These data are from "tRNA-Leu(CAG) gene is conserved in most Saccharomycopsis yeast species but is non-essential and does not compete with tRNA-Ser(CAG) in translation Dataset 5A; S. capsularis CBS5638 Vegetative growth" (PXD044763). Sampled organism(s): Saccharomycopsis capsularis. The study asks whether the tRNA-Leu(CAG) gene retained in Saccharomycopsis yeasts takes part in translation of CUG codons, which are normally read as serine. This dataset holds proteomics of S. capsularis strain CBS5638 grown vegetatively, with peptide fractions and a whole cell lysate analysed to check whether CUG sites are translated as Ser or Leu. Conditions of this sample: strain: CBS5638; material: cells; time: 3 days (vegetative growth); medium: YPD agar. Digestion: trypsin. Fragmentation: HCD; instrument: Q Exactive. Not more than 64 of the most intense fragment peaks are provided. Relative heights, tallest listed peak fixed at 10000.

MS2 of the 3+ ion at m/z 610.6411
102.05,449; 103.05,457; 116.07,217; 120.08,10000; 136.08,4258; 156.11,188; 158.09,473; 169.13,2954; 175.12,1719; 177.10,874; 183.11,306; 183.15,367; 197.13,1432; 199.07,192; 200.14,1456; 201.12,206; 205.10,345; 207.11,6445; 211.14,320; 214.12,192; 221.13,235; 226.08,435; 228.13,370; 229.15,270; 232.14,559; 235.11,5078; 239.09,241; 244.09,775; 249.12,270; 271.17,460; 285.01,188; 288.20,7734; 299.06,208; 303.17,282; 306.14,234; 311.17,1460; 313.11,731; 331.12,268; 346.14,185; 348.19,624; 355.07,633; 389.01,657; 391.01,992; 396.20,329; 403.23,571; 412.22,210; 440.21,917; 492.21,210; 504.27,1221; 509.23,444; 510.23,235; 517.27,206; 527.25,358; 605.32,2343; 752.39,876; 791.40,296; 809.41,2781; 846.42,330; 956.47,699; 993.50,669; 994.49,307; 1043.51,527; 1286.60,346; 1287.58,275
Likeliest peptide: AYLPVNESFGFTTDLR
How sure: 99%
Mods: none | Elemental formula: C84H124N20O26 | Theoretical neutral mass: 1828.8996 Da | Explained intensity: 85% | Backbone bonds with an ion: 12 of 15 | Measured neutral mass: 1828.901 Da | Cleavage: one end was not made by the enzyme | Stretches of unproven order: A1-Y2, P4-V5, N6-E7
Peak identities: imm E = 102.05; imm F = 120.08; imm Y = 136.08; y1-NH3 = 158.09; int PV-CO = 169.13; y1 = 175.12; int FG-CO = 177.10; int LP-CO = 183.15; int PV = 197.13; int FG = 205.10; a2 = 207.11; int LP = 211.14; int VN = 214.12; int FT-CO = 221.13; int NE-H2O = 226.08; b2 = 235.11; int NE = 244.09; int FT = 249.12; y2-NH3 = 271.17; y2 = 288.20; y5++ = 303.17; int GFT = 306.14; int PVN = 311.17; int NES-H2O = 313.11; int NES = 331.12; b3 = 348.19; y7-H2O++ = 396.20; y3 = 403.23; int PVNE = 440.21; y4 = 504.27; int PVNES = 527.25; y5 = 605.32; y6 = 752.39; y7-H2O = 791.40; y7 = 809.41; y8 = 956.47; y9 = 1043.51; y11 = 1286.60